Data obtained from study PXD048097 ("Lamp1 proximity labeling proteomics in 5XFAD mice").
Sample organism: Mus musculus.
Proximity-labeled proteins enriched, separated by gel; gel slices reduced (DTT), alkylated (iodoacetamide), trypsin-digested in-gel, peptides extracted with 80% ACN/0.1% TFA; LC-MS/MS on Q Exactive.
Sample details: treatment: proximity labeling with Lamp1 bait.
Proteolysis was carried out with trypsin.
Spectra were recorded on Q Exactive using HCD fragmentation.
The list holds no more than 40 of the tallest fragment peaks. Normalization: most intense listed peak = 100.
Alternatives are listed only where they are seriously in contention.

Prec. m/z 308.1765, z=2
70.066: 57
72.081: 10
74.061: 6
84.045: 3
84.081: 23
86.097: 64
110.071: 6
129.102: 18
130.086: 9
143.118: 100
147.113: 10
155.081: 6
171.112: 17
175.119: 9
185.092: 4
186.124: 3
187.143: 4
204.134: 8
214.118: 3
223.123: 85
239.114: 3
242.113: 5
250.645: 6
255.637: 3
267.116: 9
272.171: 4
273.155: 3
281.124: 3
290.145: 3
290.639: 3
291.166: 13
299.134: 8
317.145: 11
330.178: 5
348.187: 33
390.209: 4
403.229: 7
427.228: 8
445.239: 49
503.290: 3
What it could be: {"GLPGSGK": "almost certain, 99%"}
PTMs: none; Theoretical neutral mass: 614.3388 Da; Error: -0.5 ppm
Fragment matches: 143.118 a(2), 223.123 y(5)++, 86.097 immonium L/I, 70.066 immonium P, 445.239 y(5), 348.187 y(4), 84.081 immonium K-NH3, 129.102 y(1)-H2O, 171.112 b(2), 291.166 y(3), 147.113 y(1), 130.086 y(1)-NH3, 204.134 y(2), 427.228 y(5)-H2O, 299.134 internal PGSG, 155.081 internal PG, 242.113 internal PGS, 330.178 y(4)-H2O, 273.155 y(3)-H2O, 214.118 y(5)-H2O++, 186.124 y(2)-H2O